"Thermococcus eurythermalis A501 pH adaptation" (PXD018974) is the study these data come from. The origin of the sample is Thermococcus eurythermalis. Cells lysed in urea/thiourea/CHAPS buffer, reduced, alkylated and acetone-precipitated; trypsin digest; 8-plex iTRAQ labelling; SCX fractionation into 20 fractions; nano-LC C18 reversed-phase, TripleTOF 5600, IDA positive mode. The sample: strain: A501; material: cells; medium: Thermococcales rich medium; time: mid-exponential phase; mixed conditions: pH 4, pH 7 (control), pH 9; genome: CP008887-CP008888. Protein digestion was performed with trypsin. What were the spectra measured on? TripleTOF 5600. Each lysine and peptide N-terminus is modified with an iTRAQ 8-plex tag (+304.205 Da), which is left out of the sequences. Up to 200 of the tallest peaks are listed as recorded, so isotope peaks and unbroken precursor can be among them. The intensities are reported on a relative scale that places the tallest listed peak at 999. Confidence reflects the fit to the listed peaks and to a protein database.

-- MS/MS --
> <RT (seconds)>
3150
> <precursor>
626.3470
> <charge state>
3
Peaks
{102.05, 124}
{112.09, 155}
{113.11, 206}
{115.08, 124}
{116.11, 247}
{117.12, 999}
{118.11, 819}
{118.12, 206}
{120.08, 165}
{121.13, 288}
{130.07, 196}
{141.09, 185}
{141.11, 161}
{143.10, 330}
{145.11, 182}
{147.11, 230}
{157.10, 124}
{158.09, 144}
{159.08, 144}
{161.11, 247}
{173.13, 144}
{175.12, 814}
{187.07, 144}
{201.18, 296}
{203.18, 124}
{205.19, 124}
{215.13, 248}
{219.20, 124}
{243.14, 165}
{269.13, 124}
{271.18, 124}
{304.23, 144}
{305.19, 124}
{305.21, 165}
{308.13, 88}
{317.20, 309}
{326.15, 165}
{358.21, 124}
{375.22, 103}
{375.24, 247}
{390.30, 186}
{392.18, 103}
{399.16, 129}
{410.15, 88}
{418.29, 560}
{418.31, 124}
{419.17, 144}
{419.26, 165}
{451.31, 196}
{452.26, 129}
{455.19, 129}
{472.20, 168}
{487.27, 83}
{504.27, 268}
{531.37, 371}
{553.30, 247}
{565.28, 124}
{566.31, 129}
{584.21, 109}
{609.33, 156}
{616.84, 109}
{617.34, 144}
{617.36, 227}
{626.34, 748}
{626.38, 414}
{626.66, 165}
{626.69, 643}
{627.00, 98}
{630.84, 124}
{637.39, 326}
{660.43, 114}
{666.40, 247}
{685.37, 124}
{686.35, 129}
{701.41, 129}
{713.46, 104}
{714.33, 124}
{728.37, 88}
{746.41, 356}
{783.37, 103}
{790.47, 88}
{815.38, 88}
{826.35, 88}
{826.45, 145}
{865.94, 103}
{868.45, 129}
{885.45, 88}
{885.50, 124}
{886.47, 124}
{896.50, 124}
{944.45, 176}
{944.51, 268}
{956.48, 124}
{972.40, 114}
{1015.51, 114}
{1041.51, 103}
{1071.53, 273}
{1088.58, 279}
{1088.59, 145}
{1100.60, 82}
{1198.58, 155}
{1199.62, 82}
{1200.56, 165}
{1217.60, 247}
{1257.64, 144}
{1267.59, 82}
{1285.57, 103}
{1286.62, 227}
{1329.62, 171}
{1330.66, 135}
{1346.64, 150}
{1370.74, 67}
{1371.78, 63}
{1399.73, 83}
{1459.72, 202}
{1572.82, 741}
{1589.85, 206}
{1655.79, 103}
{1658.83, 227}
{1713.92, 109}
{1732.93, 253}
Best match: IIEEGEREIESLR
Estimated probability: 99%
Mods: only the fixed ones; Calculated monoisotopic mass: 1876.0209 Da; Share of listed intensity explained: 43%; Cleavages seen: 10 of 12; Organism: Thermococcus eurythermalis; Neutral mass: 1876.019 Da
Marked peaks: {"102.05": "Imm-E", "112.09": "Imm-R-NH3", "113.11": "reporter ion", "116.11": "reporter ion", "117.12": "reporter ion", "118.11": "reporter ion", "118.12": "reporter ion", "158.09": "y1-NH3+", "175.12": "y1+", "271.18": "y2-NH3+", "305.21": "cleaved tag", "358.21": "y3-NH3+", "375.24": "y3+", "390.30": "a1+", "418.29": "b1+", "504.27": "y4+", "531.37": "b2+", "566.31": "b7++", "617.36": "y5+", "626.34": "p+++", "630.84": "b8++", "660.43": "b3+", "728.37": "y6-H2O+", "746.41": "y6+", "885.50": "y7-NH3+", "1071.53": "y9-NH3+", "1088.58": "y9+", "1199.62": "y10-H2O+", "1200.56": "y10-NH3+", "1217.60": "y10+", "1329.62": "y11-NH3+", "1346.64": "y11+", "1459.72": "y12+", "1572.82": "b11-NH3+", "1589.85": "b11+"}